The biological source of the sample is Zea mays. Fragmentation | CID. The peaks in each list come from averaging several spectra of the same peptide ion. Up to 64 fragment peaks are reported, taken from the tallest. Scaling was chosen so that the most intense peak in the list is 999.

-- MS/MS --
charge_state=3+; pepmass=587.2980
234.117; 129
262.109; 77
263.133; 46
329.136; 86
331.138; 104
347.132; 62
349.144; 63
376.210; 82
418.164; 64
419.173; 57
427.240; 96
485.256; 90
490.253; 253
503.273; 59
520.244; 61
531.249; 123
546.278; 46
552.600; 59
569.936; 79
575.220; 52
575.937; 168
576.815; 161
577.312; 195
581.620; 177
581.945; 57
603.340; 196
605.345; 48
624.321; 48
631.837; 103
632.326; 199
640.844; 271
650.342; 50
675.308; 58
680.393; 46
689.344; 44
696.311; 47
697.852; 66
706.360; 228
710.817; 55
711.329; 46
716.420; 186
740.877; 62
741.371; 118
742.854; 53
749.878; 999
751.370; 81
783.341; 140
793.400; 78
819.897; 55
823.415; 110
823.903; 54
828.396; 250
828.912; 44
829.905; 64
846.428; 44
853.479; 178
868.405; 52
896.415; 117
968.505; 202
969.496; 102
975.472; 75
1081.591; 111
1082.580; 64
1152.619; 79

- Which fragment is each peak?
  376.210 (y4) | 490.253 (y5 +N) | 603.340 (y6 +I) | 716.420 (y7 +I) | 853.479 (y8 +H) | 427.240 (y8 2+) | 968.505 (y9 +D) | 1081.591 (y10 +I) | 1152.619 (y11 +A) | 576.815 (y11 2+) | 640.844 (y12 2+ +Q) | 706.360 (y13 2+ +M) | 749.878 (y14 2+ +S) | 823.415 (y15 2+ +F) | 262.109 (b2 +NF) | 349.144 (b3 +S) | 631.837 (y12-H2O 2+) | 632.326 (y12-NH3 2+) | 697.852 (y13-NH3 2+) | 740.877 (y14-H2O 2+) | 741.371 (y14-NH3 2+) | 331.138 (b3-H2O) | 234.117 (a2) | 581.620 (p-NH3 3+) | 347.132 (int(SMQ)) | 418.164 (int(SMQA)) | 577.312 (y11 2+ 13C) | 581.945 (p-NH3 3+ 13C) | 823.903 (y15 2+ 13C) | 969.496 (y9 13C) | 1082.580 (y10 13C)

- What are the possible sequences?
  NFSMQAIDHIINSAAK, probability 0.99